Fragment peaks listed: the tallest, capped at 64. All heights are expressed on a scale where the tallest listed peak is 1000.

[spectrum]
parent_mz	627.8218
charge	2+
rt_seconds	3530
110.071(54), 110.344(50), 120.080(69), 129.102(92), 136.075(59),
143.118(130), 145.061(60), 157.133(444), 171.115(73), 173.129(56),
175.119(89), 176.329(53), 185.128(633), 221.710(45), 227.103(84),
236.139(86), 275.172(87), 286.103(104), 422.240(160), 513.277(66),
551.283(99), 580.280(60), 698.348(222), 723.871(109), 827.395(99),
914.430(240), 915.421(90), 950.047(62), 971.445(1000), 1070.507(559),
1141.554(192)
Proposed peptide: LAVGSEFEFGAK
Reliability: confident, 99%
Modified residues: none | Elemental formula: C58H87N13O18 | Mass error: -0.1 ppm | Matched intensity: 80% | Bond coverage: 9 of 11 | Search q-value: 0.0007 | Stretches of unproven order: G10-K12
Identified fragments: y3 (275.172), y4 (422.240), y5 (551.283), y6 (698.348), y7 (827.395), y8 (914.430), y9 (971.445), y10 (1070.507), y11 (1141.554), b2 (185.128), y1-H2O (129.102), a2 (157.133), internal-AV-CO (143.118), internal-GS (145.061), internal-AV (171.115), immonium F (120.080)

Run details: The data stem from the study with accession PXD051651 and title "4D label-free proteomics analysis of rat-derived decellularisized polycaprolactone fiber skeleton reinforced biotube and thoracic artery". The specimen is from Rattus norvegicus. Experimental condition: material: decellularized polycaprolactone fiber reinforced biotube. Digestion enzyme: trypsin. Fragment spectra were generated by HCD and measured on Orbitrap Fusion.